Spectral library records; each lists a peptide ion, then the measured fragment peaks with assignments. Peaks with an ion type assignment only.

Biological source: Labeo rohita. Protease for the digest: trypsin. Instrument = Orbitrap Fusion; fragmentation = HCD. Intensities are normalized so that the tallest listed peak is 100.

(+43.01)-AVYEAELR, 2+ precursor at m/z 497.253
BEGIN PEAKS
115.049 | 12% (b(1))
136.075 | 38% (imm. Y)
175.118 | 14% (y(1))
186.122 | 5% (a(2))
214.117 | 22% (b(2))
265.117 | 9% (int(YE-CO))
288.201 | 22% (y(2))
293.111 | 9% (int(YE))
399.233 | 7% (y(3)-H2O)
400.218 | 14% (y(3)-NH3)
417.243 | 27% (y(3))
488.279 | 45% (y(4))
599.312 | 6% (y(5)-H2O)
617.321 | 53% (y(5))
780.383 | 100% (y(6))
879.449 | 16% (y(7))
END PEAKS
Conf.: 90%

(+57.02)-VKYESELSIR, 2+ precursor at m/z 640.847
BEGIN PEAKS
129.101 | 77% (a(1))
136.075 | 4% (imm. Y)
175.118 | 6% (y(1))
285.190 | 17% (b(2))
448.253 | 4% (b(3))
488.316 | 4% (y(4))
562.798 | 17% (y(9) 2+)
704.389 | 13% (y(6))
833.426 | 24% (y(7))
996.491 | 100% (y(8))
1124.583 | 14% (y(9))
END PEAKS
Conf.: 85%